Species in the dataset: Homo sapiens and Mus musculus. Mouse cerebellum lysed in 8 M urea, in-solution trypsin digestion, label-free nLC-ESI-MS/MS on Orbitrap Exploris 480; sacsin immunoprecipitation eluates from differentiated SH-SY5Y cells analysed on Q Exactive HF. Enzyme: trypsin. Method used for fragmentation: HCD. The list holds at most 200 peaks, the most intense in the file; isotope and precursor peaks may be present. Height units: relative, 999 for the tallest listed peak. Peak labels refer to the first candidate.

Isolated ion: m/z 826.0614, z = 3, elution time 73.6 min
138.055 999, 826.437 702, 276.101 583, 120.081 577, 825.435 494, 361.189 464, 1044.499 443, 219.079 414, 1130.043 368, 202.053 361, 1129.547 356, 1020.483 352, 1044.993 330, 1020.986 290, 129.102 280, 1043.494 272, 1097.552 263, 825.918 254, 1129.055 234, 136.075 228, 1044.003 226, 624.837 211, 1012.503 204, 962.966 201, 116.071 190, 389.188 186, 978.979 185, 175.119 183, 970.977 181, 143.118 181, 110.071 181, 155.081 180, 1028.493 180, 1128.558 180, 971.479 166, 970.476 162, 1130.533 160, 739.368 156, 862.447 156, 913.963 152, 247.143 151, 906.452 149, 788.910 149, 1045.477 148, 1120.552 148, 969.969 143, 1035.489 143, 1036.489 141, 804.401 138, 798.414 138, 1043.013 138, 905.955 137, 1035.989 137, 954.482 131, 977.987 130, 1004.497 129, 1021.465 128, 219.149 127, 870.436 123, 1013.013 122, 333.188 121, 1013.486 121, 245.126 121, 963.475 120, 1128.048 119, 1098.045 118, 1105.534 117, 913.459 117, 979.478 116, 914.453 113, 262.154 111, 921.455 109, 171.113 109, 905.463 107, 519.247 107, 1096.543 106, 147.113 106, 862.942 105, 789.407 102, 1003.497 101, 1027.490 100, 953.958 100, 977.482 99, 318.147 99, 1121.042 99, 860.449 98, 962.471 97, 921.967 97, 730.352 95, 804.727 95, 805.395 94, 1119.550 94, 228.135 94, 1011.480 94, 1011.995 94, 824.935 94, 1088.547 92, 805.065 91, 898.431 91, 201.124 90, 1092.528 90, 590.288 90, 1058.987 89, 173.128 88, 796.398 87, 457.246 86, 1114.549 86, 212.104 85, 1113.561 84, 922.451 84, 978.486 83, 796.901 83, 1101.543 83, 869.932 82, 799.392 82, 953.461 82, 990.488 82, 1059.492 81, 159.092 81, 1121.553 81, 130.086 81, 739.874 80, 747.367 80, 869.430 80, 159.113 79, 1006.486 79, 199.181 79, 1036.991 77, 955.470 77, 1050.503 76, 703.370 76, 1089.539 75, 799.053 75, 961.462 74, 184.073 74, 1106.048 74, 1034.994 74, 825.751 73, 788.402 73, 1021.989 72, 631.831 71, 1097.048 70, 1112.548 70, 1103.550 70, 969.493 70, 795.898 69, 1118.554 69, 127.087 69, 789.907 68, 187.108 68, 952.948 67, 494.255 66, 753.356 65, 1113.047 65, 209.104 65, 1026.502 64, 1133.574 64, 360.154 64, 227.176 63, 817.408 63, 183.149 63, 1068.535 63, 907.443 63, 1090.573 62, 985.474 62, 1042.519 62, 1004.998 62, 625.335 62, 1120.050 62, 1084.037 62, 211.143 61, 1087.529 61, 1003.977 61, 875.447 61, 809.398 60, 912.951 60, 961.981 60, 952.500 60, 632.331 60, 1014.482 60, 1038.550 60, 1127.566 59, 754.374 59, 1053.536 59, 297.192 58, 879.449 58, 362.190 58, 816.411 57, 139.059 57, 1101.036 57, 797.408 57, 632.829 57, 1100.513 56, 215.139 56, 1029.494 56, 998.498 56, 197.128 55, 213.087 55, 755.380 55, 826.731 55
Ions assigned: 120.08 Imm-F; 155.08 b2-64; 175.12 y1; 212.10 b3-64; 219.08 b2; 245.13 y2-17; 262.15 y2; 276.10 b3; 318.15 M(ox)GI internal; 333.19 y3; 361.19 a4; 362.19 a4 M+1; 389.19 b4; 519.25 y5; 590.29 y6; 624.84 y11^2; 625.34 y11^2 M+1; 703.37 y7; 730.35 y13-18^2; 739.37 y13^2; 739.87 y13^2 M+1; 788.91 y14^2; 789.41 y14^2 M+1; 789.91 y14^2 M+2; 804.73 precursor-64^3; 805.07 precursor-64^3 M+1; 805.40 precursor-64^3 M+2; 862.45 y15^2; 862.94 y15^2 M+1; 905.96 y16^2; 906.45 y16^2 M+1; 954.48 y17-17^2; 962.97 y17^2; 963.48 y17^2 M+1; 1035.49 y18-18^2; 1035.99 y18-18^2 M+1; 1036.49 y18-18^2 M+2; 1036.99 y18-18^2 M+3; 1044.50 y18^2; 1044.99 y18^2 M+1; 1092.53 y19-17^2; 1101.04 y19^2; 1101.54 y19^2 M+1; 1118.55 y10-17; 1119.55 y10-17 M+1; 1120.55 y20-18^2; 1129.55 y20^2; 1130.04 y20^2 M+1
Best candidate: AM(ox)GIM(diox)NSFVNDIFERIAGEASR
Certainty: 85%
Also possible: none close
Modified residues: oxidation on M2 and dioxidation on M5; Chemical formula: C104H166N30O36S2; Calculated mass: 2475.1522 Da; Precursor mass error: +4.1 ppm; Bonds covered: 15 of 21; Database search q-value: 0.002